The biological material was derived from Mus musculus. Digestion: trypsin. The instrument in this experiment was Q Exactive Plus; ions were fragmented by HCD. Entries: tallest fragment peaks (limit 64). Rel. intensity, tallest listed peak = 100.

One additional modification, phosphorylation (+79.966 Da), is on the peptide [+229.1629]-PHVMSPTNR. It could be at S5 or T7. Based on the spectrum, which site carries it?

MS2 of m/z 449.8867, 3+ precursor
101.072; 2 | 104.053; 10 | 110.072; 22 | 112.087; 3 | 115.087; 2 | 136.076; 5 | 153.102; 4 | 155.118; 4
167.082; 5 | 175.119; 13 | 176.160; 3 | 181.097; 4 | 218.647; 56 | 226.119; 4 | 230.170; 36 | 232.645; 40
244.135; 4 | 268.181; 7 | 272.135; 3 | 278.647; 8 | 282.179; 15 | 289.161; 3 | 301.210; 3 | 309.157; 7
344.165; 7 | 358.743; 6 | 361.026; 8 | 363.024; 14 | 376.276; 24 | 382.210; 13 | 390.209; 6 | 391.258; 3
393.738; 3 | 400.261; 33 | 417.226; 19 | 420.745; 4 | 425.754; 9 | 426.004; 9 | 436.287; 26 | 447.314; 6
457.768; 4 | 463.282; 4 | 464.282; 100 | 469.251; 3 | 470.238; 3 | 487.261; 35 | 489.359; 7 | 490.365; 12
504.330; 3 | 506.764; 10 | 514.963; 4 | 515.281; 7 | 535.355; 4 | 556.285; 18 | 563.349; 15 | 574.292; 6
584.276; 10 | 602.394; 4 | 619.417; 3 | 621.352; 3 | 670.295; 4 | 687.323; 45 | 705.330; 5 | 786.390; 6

S5 is the site: [+229.1629]-PHVMS[+79.9663]PTNR. The observation of y4++ at 244.135, y3 at 390.209 and y4 at 487.261 is consistent with S5 and inconsistent with T7.

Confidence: high
Fragment ions: y1 = 175.119; y2 = 289.161; y3 = 390.209; y4 = 487.261; y4++ = 244.135; b2 = 464.282; b2++ = 232.645; b3 = 563.349; b3++ = 282.179; y2-NH3 = 272.135; y4-H2O = 469.251; y4-NH3 = 470.238; y5-H3PO4 = 556.285; y5-H3PO4++ = 278.647; y6-H3PO4 = 687.323; y6-H3PO4++ = 344.165; y7-H3PO4 = 786.390; b5-H3PO4++ = 382.210; a2 = 436.287; a3 = 535.355; precursor-H3PO4+++ = 417.226; immonium M = 104.053; immonium H = 110.072; immonium R-NH3 = 112.087; intact tag = 230.170